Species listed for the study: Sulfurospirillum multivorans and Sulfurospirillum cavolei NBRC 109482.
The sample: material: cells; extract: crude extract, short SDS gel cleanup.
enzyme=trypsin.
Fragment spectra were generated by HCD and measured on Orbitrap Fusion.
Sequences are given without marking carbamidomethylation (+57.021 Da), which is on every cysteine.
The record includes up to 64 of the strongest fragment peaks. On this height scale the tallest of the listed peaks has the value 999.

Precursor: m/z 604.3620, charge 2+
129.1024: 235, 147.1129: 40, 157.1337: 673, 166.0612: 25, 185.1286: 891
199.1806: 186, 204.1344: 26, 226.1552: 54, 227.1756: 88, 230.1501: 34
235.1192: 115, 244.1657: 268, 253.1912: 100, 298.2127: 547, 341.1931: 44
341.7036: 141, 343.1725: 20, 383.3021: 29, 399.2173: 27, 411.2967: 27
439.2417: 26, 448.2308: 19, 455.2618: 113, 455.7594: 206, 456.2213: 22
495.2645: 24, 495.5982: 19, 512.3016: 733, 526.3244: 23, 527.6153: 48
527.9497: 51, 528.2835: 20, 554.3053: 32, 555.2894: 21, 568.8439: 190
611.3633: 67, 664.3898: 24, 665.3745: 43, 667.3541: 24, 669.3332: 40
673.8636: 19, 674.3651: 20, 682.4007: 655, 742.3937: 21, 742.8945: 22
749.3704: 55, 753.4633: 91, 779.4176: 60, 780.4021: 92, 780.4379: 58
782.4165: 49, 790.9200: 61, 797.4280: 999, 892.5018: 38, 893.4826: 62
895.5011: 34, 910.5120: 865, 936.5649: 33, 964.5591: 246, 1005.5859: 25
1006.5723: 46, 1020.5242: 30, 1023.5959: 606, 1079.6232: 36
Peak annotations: 129.1024: y1-H2O; 147.1129: y1; 157.1337: a2; 185.1286: b2; 199.1806: int(LL-CO); 226.1552: y2-H2O; 227.1756: int(LL); 244.1657: y2; 298.2127: b3; 341.7036: y6++; 343.1725: int(DAR); 383.3021: a4; 399.2173: y7++; 411.2967: b4; 439.2417: int(ARPN); 455.2618: y4; 455.7594: y8++; 512.3016: y9++; 526.3244: b5; 568.8439: y10++; 611.3633: y5; 665.3745: y6-NH3; 682.4007: y6; 753.4633: b7; 779.4176: y7-H2O; 780.4021: y7-NH3; 797.4280: y7; 892.5018: y8-H2O; 893.4826: y8-NH3; 910.5120: y8; 936.5649: a9; 964.5591: b9; 1005.5859: y9-H2O; 1006.5723: y9-NH3; 1023.5959: y9
Candidate peptides:
#1 ALLIDARPNPK	0.99
PTMs: none | Theoretical neutral mass: 1206.7085 Da | Precursor error: +0.8 ppm | Order not fixed by the main ion series: P8-N9
Another precursor seems to contribute: TKPHVNIGTIGHVDHGK, charge 3, m/z 604.00; its peaks: 204.1344: y2; 230.1501: b2; 341.1931: y3; 456.2213: y4; 555.2894: y5; 749.3704: y7; 1020.5242: y10